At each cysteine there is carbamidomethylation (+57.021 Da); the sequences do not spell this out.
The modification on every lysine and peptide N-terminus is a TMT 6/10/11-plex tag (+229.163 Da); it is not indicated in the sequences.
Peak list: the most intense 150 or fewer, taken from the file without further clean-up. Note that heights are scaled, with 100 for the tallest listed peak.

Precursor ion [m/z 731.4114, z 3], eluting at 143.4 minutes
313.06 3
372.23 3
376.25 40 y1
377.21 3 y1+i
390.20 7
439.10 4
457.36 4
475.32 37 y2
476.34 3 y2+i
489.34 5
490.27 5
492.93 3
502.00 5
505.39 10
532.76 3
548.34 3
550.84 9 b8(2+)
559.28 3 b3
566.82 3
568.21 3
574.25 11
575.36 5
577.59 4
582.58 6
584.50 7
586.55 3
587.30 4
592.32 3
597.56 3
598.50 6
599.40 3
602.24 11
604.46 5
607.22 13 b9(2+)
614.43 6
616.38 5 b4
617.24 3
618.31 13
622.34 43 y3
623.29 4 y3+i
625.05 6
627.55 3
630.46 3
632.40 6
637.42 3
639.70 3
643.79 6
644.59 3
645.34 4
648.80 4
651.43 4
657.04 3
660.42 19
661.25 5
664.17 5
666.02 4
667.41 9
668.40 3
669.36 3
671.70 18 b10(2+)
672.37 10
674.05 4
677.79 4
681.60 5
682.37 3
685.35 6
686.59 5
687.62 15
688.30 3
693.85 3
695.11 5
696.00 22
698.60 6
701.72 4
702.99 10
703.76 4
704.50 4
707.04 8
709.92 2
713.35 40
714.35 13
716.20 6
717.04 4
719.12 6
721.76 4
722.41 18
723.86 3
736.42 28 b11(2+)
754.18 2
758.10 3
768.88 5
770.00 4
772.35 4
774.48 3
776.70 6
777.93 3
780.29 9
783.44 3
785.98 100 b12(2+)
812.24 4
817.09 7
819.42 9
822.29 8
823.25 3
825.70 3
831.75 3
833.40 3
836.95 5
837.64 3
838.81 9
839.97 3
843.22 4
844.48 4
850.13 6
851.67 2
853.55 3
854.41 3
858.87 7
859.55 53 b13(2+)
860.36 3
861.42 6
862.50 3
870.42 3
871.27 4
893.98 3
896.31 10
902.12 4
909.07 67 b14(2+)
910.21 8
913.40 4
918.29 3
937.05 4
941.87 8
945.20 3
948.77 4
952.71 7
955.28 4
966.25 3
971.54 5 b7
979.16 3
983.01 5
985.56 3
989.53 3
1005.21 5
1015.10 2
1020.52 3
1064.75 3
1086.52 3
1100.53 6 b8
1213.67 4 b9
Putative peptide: SLEGLNQELEEVFVK (0.99)
Bond coverage: 10 of 14; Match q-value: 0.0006; Stretches of unproven order: S1-E3, L5-Q7

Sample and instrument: The sample derives from Homo sapiens. Sample conditions: fraction: 5. Digested with trypsin. The mass spectrometer used was Orbitrap Fusion Lumos, with CID as the fragmentation method. Fragments were measured at unit resolution, so match them within 0.5 m/z.